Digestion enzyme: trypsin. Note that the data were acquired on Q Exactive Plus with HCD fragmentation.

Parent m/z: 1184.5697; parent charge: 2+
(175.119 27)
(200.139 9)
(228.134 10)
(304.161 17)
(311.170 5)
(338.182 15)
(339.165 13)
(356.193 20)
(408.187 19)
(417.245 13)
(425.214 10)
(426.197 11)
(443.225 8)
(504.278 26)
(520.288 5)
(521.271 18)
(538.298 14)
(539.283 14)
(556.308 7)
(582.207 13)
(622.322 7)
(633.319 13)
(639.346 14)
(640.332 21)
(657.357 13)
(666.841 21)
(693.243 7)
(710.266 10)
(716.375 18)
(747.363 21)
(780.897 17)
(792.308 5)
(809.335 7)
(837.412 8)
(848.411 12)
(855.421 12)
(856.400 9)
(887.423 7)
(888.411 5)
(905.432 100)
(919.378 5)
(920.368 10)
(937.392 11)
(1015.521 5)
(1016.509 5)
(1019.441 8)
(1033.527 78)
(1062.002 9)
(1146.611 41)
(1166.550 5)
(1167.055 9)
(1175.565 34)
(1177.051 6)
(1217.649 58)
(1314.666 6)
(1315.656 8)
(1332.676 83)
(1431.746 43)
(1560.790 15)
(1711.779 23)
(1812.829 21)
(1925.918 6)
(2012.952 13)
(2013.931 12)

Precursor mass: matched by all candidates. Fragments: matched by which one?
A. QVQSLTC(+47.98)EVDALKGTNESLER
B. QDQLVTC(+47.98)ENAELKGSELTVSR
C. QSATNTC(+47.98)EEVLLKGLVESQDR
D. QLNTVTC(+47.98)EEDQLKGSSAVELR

Final answer: A, QVQSLTC(+47.98)EVDALKGTNESLER.

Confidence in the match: strong, 90%
Annotation: y1 = 175.119; a2 = 200.139; b2 = 228.134; y2 = 304.161; b3-H2O = 338.182; b3-NH3 = 339.165; b3 = 356.193; y3 = 417.245; b4-H2O = 425.214; b4-NH3 = 426.197; b4 = 443.225; y4 = 504.278; b5-H2O = 538.298; b5-NH3 = 539.283; b5 = 556.308; y5 = 633.319; b6-H2O = 639.346; b6-NH3 = 640.332; b6 = 657.357; y12^2 = 666.841; y13^2 = 716.375; y6 = 747.363; y14^2 = 780.897; y7 = 848.411; y15^2 = 856.400; y8-H2O = 887.423; y8-NH3 = 888.411; y8 = 905.432; b8-H2O = 919.378; b8-NH3 = 920.368; b8 = 937.392; y9-H2O = 1015.521; y9-NH3 = 1016.509; b9-NH3 = 1019.441; y9 = 1033.527; y19-H2O^2 = 1062.002; y10 = 1146.611; precursor-H2O^2 = 1175.565; y11 = 1217.649; y12-H2O = 1314.666; y12-NH3 = 1315.656; y12 = 1332.676; y13 = 1431.746; y14 = 1560.790; y15 = 1711.779; y16 = 1812.829; y17 = 1925.918; y18 = 2012.952